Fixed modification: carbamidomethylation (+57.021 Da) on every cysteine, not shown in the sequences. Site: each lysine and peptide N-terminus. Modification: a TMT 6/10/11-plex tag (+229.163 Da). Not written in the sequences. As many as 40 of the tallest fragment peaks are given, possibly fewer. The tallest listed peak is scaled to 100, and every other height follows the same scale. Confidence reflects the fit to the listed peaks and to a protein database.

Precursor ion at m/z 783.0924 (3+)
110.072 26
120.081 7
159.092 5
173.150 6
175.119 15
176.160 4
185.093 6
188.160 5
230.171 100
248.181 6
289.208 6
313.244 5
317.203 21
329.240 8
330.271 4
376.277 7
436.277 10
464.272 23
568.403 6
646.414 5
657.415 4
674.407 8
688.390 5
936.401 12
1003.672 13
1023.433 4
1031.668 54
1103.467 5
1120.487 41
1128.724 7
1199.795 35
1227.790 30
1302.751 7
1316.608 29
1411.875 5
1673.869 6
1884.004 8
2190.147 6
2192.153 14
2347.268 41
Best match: SFPIKPVPSPSWSGSCR
Estimated confidence: 99%
Modifications: only the fixed ones
Monoisotopic mass: 2346.2560 Da
Matched intensity: 82%
Bond coverage: 9 of 16
From protein: Sentrin-specific protease 1 (SENP1, Q9P0U3)
Residues: 149-165
Protein's organism: Homo sapiens
Neutral mass: 2346.255 Da
Residues whose order the peaks leave open: P3-I4, P10-C16
Assigned peaks: cleaved tag at 230.17; b5 at 1031.67; p at 2347.27; y10 at 1120.49; a7 at 1199.80; b7 at 1227.79; y12 at 1316.61; b2 at 464.27; b1 at 317.20; y1 at 175.12; a5 at 1003.67; y8 at 936.40; a2 at 436.28; y15 at 1884.00; b4 at 674.41; immonium F at 120.08; b6 at 1128.72; y13 at 1673.87; internal PS at 185.09; a1 at 289.21; internal PIK at 568.40; immonium W at 159.09; y10-17 at 1103.47; b9 at 1411.88; a4 at 646.41; y9 at 1023.43

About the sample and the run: Organism of origin: Homo sapiens. The sample: strain: iPSC line with NKX2-1 GFP and SFTPC tdTomato reporters; material: iPSC-derived alveolar epithelial type 2 cells; genotype: doxycycline-inducible KRAS G12D in AAVS1; extract: whole proteome; tmt mix: doxycycline vs vehicle. Digestion of the proteins employed trypsin. What were the spectra measured on? Q Exactive HF-X. Charge deconvolution was applied to those fragments whose charge was readable.